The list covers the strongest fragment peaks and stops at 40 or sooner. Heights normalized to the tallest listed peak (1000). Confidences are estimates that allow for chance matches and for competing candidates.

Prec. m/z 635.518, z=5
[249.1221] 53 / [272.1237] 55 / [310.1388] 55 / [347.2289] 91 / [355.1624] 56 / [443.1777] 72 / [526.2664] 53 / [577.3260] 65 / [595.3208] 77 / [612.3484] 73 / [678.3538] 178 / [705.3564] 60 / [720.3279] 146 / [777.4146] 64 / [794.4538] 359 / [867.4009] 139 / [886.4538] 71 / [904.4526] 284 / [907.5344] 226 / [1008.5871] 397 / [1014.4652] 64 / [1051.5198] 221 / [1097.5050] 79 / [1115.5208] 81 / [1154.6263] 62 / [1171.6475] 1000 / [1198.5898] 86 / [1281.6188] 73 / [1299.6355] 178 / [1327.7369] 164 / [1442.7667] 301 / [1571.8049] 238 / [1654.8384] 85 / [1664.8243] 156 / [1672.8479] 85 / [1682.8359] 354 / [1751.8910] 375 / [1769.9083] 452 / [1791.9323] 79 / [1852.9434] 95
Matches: unknown

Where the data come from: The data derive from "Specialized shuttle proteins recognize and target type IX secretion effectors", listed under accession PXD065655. The biological material was derived from Flavobacterium johnsoniae. Sample conditions: strain: CJ1827 (streptomycin-resistant derivative of ATCC 17061); material: cell lysate; medium: Casitone Yeast Extract (CYE); extract: anti-GFP co-immunoprecipitation after DSSO cross-linking. Digested with trypsin. MS instrument: Q Exactive Plus. The software merged each recognised isotope cluster into one peak at charge 1.